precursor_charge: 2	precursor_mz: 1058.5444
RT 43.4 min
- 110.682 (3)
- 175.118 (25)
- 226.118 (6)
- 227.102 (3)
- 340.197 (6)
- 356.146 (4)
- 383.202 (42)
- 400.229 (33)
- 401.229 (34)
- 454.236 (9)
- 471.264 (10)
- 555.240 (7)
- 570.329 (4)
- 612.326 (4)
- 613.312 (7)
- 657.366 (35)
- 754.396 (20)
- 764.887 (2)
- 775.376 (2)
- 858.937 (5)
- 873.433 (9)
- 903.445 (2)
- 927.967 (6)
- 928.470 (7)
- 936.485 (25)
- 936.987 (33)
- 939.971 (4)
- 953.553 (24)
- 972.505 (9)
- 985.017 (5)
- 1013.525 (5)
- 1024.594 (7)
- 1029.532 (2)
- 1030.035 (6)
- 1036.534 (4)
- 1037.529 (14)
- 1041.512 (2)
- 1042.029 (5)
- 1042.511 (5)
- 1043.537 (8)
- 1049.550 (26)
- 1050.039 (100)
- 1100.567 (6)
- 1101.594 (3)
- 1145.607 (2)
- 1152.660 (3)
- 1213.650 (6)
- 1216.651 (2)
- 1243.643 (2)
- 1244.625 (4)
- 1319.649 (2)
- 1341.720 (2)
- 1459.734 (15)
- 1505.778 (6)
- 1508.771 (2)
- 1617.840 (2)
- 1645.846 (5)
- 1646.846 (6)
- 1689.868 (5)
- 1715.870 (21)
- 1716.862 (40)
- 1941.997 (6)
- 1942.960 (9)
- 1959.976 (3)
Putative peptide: FPRPNYQLQVSESVAPGAR
Estimated confidence: confident, 99%
Next best: none
Chemical formula: C94H146N28O28; Share of listed intensity explained: 75%; Backbone bonds with an ion: 14 of 18; Protein match: Protocadherin alpha-C2 (PCDHAC2, Q9Y5I4); Protein positions: 148-166; Order not shown by the fragments: P4-N5, S11-E12, P16-A18
Peak labels: 175.118: y1+ | 400.229: y4+ | 471.264: y5+ | 570.329: y6+ | 657.366: y7+ | 873.433: y9+ | 972.505: y10+ | 1100.567: y11+ | 1213.650: y12+ | 1341.720: y13+ | 1715.870: y16+ | 936.485: y17++ | 985.017: y18++ | 401.229: b3+ | 612.326: b5+ | 775.376: b6+ | 903.445: b7+ | 1243.643: b10+ | 1459.734: b12+ | 1645.846: b14+ | 1716.862: b15+ | 858.937: b15++ | 1941.997: b18+ | 383.202: y4-NH3+ | 454.236: y5-NH3+ | 927.967: y17-NH3++ | 764.887: b13-H2O++ | 1617.840: a14+ | 1049.550: prec-H2O++ | 1050.039: prec-NH3++ | 226.118: internal APG | 928.470: y17-NH3++ iso1 | 936.987: y17++ iso1 | 1646.846: b14+ iso1

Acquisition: Derived from Homo sapiens. The proteins underwent trypsin digestion. MS2 fragmentation method: HCD.